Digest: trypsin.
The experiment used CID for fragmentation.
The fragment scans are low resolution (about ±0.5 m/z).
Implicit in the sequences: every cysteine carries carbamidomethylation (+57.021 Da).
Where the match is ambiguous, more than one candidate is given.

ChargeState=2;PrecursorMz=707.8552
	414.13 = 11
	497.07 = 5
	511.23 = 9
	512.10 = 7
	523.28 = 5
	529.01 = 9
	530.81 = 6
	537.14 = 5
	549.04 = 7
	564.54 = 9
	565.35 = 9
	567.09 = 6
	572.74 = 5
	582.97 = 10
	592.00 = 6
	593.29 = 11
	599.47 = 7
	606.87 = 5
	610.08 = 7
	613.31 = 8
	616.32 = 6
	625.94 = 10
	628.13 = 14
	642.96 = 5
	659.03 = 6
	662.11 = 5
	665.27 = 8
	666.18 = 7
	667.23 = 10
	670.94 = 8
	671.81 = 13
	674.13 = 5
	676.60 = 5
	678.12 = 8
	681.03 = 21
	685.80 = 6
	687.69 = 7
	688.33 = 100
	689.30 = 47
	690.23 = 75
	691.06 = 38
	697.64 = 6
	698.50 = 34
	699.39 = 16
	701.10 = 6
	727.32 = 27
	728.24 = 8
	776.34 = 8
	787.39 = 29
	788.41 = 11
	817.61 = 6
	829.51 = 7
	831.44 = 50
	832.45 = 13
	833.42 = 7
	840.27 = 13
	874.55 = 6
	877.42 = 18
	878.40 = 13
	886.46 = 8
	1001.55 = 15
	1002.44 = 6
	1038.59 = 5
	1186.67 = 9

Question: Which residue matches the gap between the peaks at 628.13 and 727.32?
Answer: The separation is 99.19, consistent with valine (V) at residue mass 99.07.

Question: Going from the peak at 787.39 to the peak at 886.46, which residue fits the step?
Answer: They sit 99.07 apart, and that matches valine (V) (residue mass 99.07).

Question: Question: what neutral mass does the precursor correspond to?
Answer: The calculation (m/z − 1.00728) × 2 returns 1413.696 Da.

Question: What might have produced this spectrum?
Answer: VEGQDVVPSEEVK
Reliability: confident

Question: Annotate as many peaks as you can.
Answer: 414.13 = b4, 511.23 = b5-18, 565.35 = y10^2+, 628.13 = b6, 688.33 = y6, 689.30 = y6 isotope, 698.50 = precursor-18^2+, 727.32 = b7, 728.24 = b7 isotope, 787.39 = y7, 788.41 = y7 isotope, 886.46 = y8, 1001.55 = y9, 1002.44 = y9 isotope, 1186.67 = y11

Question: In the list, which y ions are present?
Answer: y6, y7, y8, y9, y10 and y11.

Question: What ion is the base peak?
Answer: Identity of m/z 688.33: y6 - the last 6 residues (PSEEVK), charge 1+.